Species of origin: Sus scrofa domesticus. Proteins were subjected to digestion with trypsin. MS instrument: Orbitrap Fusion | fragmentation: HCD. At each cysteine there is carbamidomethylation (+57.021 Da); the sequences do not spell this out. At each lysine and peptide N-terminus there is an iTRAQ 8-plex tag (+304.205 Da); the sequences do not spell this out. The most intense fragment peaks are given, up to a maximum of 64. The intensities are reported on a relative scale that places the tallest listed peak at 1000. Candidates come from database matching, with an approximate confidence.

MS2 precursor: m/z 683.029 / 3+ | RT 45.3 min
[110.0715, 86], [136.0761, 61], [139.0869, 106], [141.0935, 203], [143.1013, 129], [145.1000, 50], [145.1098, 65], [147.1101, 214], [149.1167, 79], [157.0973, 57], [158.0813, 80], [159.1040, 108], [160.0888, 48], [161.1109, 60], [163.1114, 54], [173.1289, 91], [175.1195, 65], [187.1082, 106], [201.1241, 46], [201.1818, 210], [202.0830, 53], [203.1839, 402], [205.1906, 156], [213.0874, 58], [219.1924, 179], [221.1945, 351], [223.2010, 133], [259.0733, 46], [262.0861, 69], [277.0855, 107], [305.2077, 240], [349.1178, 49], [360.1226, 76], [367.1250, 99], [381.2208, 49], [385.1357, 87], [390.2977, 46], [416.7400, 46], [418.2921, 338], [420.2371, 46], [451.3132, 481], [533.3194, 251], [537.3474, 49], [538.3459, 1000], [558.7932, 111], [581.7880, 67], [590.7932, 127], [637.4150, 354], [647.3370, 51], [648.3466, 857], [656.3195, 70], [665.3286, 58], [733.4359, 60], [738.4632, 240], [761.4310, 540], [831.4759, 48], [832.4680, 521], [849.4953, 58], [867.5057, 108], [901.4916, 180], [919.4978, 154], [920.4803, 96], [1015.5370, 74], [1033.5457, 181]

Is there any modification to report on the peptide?
Yes. To report: oxidation on M8.

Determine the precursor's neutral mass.
Take the m/z, subtract 1.00728, multiply what remains by 3, and you get 2046.065 Da.

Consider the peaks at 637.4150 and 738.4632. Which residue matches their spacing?
Gap: 101.0482 | Match: threonine (T) | Residue mass: 101.0477

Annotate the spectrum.
y1 (451.3132) | y2 (538.3459) | y3 (637.4150) | y4 (738.4632) | y5 (867.5057) | b1 (418.2921) | b2 (533.3194) | b3 (648.3466) | b4 (761.4310) | b5 (832.4680) | b6 (919.4978) | b7 (1033.5457) | y5-H2O (849.4953) | b6-H2O (901.4916) | b7-H2O (1015.5370) | a1 (390.2977) | a4 (733.4359) | int(TV-CO) (173.1289) | int(VS) (187.1082) | int(TV) (201.1241) | int(SN) (202.0830) | int(M(+15.99)E-H2O) (259.0733) | int(NM(+15.99)) (262.0861) | int(M(+15.99)E) (277.0855) | int(SNM(+15.99)) (349.1178)

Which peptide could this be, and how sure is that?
{"IDDLASNM(+15.99)ETVSK": "secure"}